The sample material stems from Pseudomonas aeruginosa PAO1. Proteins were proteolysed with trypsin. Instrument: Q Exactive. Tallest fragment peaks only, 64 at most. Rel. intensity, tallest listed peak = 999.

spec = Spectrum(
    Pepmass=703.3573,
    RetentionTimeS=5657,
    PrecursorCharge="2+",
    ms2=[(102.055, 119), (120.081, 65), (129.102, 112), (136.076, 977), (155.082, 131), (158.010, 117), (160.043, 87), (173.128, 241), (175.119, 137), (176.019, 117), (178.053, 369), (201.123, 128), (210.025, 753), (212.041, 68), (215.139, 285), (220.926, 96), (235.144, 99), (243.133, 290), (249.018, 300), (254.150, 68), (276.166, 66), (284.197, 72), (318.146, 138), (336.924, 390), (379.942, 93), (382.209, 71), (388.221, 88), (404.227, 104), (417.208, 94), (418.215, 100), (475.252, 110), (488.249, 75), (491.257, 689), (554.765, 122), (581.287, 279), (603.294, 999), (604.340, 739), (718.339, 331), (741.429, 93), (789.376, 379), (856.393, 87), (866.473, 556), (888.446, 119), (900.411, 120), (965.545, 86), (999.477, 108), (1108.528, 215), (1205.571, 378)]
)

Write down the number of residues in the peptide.
Length: 12 residues.

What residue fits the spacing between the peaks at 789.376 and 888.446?
The separation is 99.070, consistent with valine (V) at residue mass 99.068.

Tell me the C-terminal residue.
Arginine, i.e. R.

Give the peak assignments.
imm Y 136.076; a2 173.128; y1 175.119; b2 201.123; internal PGY 318.146; internal PGYV 417.208; y3 418.215; internal PGYVA 488.249; y9 2+ 554.765; y4 581.287; y10 2+ 603.294; y5 718.339; y6 789.376; y7 888.446; y9 1108.528; y10 1205.571

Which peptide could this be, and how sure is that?
VTPGYVAHYWGR
Probability correct: 0.99

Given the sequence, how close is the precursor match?
m/z calculated: 703.3542. Resulting error: +4.4 ppm.